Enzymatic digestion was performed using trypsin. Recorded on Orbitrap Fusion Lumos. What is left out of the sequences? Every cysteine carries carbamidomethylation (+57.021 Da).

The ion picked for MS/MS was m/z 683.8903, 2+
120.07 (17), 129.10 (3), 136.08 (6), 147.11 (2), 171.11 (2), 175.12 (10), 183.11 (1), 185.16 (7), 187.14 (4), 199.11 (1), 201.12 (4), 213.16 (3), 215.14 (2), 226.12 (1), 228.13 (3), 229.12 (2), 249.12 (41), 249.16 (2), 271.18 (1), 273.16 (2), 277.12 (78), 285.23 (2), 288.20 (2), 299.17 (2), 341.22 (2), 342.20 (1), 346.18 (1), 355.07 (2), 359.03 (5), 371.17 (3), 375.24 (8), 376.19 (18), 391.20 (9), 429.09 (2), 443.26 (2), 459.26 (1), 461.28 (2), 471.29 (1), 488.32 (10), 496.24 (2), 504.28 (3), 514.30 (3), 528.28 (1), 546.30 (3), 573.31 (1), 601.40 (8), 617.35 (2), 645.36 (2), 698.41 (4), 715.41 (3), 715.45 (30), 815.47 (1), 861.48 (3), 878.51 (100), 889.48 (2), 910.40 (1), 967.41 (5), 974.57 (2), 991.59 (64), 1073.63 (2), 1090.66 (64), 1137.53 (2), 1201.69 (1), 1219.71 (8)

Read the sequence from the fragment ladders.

The precursor's neutral mass is 1365.766 Da, given m/z 683.8903 and charge 2+.

Reading the y ions from the C-terminus, with water plus a proton (19.018) as the start:
y1 175.12: +156.10 = R
y2 288.20: +113.08 = L/I
y3 375.24: +87.04 = S
y4 488.32: +113.08 = L/I
y5 601.40: +113.08 = L/I
y6 715.45: +114.05 = N
y7 878.51: +163.06 = Y
y8 991.59: +113.08 = L/I
y9 1090.66: +99.07 = V
y10 1219.71: +129.05 = E
From: last y ion; to: whole peptide (MH+); difference: 147.06 = F

The b-ion series, read from the N-terminus, with a start of 1.007 (one proton):
b2 277.12: +276.11 = a mass that would fit E + F
b3 376.19: +99.07 = V

FEVIYNLLSLR, calculated mass 1365.766 Da, is the peptide that was matched. Caveat: nothing in these steps tells L from I.

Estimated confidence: secure, 99%
Matched peaks: immonium Y (136.08), y1 (175.12), internal LS-H2O (183.11), internal VI-CO (185.16), internal LS (201.12), internal VI (213.16), internal NL (228.13), internal EV (229.12), a2 (249.12), y2-NH3 (271.18), b2 (277.12), y2 (288.20), internal NLL (341.22), internal EVI (342.20), y3 (375.24), b3 (376.19), internal IYN (391.20), y4-NH3 (471.29), y4 (488.32), internal IYNL (504.28), y5 (601.40), y6 (715.45), y7-NH3 (861.48), y7 (878.51), y8-NH3 (974.57), y8 (991.59), y9-NH3 (1073.63), y9 (1090.66), y10-H2O (1201.69), y10 (1219.71)